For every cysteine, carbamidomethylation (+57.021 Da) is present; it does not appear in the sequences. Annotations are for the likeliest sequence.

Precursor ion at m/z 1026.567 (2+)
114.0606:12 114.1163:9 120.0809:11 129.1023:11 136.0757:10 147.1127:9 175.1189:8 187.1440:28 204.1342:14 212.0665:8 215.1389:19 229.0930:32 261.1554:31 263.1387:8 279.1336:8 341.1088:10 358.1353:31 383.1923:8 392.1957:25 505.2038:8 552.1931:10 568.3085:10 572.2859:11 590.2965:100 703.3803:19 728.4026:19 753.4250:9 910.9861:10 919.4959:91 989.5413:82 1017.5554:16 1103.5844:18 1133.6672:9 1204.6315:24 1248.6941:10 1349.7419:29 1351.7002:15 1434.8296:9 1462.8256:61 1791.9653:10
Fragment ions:
  129.1023 y1-18
  147.1127 y1
  187.1440 a2
  204.1342 y2
  215.1389 b2
  261.1554 y3
  383.1923 internal PGID
  392.1957 y4
  572.2859 y6-18
  590.2965 y6
  703.3803 y7
  728.4026 y14^2
  753.4250 b7
  910.9861 y18-17^2
  919.4959 y18^2
  1017.5554 precursor-18^2
  1133.6672 b11
  1349.7419 b13
  1434.8296 a14
  1462.8256 b14
  1791.9653 b17
Rank 1: TLPGIDRPAIVSELPTMGGK
Reliability: 99%
Other candidates: none
Chemical formula: C90H154N24O28S
Calculated mass: 2051.1085 Da
Share of listed intensity explained: 62%
Bonds covered: 10 of 19
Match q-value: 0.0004
Protein match: Phosphate acyltransferase (plsX, Q5ZVP8)
Protein positions: 121-140
Protein's organism: Legionella pneumophila
Neutral mass: 2051.119 Da
Stretches of unproven order: T1-L2, P3-D6, P8-V11, S12-E13, P15-T16

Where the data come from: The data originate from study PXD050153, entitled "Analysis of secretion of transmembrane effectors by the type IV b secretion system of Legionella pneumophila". The sample analysed here came from Legionella pneumophila. Digestion: trypsin. Instrument and fragmentation method: Q Exactive, HCD.